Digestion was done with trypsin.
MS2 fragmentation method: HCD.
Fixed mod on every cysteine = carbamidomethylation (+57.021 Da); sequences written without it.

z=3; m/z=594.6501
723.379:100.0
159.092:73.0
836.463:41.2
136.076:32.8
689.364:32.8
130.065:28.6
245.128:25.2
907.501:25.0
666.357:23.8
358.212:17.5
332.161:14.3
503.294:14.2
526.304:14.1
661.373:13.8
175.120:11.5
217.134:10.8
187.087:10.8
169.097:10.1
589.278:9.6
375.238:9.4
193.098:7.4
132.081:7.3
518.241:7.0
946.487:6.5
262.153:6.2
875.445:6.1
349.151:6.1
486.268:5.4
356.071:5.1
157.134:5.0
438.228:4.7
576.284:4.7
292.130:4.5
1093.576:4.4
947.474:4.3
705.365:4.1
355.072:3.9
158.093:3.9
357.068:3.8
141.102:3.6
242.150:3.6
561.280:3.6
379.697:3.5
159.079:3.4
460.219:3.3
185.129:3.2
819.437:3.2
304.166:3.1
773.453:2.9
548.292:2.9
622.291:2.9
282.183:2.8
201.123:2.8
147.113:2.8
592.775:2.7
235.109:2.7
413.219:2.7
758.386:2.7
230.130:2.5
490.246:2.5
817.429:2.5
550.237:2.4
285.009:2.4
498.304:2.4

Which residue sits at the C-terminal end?
Arginine, written R.

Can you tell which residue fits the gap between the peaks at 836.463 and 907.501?
They sit 71.038 apart, and that matches alanine (A) (residue mass 71.037).

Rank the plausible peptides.
PFLPAYWALGYQLSR 99%

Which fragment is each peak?
723.379 [y6] | 159.092 [immonium W] | 836.463 [y7] | 136.076 [immonium Y] | 689.364 [b6] | 245.128 [b2] | 907.501 [y8] | 666.357 [y5] | 358.212 [b3] | 332.161 [int(PAY)] | 503.294 [y4] | 526.304 [b5] | 661.373 [a6] | 175.120 [y1] | 217.134 [a2] | 169.097 [int(PA)] | 589.278 [int(PAYWA)] | 375.238 [y3] | 518.241 [int(PAYW)] | 946.487 [b8] | 262.153 [y2] | 875.445 [b7] | 349.151 [int(GYQ)] | 486.268 [y4-NH3] | 157.134 [int(AL-CO)] | 292.130 [int(YQ)] | 1093.576 [y9] | 705.365 [y6-H2O] | 158.093 [y1-NH3] | 141.102 [int(PA-CO)] | 242.150 [int(QL)] | 185.129 [int(AL)] | 819.437 [y7-NH3] | 282.183 [int(LPA)] | 201.123 [int(LS)] | 235.109 [int(AY)] | 498.304 [a5]

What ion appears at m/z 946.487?
That's b8 at m/z 946.487, in other words the first 8 residues (PFLPAYWA), charge 1+.

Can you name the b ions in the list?
b2, b3, b5, b6, b7 and b8.

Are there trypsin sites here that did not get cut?
Count: 0.